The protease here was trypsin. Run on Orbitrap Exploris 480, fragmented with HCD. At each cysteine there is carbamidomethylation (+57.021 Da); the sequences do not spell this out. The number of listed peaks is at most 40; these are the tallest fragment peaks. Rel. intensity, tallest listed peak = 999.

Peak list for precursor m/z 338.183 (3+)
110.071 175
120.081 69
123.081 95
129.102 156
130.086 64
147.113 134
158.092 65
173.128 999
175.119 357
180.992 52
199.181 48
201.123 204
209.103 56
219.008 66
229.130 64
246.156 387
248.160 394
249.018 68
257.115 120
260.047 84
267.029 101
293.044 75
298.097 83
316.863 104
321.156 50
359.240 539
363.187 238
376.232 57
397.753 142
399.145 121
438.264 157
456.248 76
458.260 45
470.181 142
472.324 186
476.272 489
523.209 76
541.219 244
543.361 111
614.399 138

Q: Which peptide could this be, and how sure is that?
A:
  TCHAAIIAR | confident, 99%

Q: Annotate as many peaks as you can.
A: 110.071 imm H | 158.092 y1-NH3 | 175.119 y1 | 209.103 internal-HA | 229.130 y2-NH3 | 246.156 y2 | 298.097 internal-CH | 359.240 y3 | 376.232 y7 2+ | 399.145 b3 | 456.248 y8 2+ | 470.181 b4 | 472.324 y4 | 523.209 b5-H2O | 541.219 b5 | 543.361 y5 | 614.399 y6

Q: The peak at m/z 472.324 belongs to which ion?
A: The peak at m/z 472.324 belongs to y4, i.e. the last 4 residues (IIAR), charge 1+.

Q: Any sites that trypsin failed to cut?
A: No.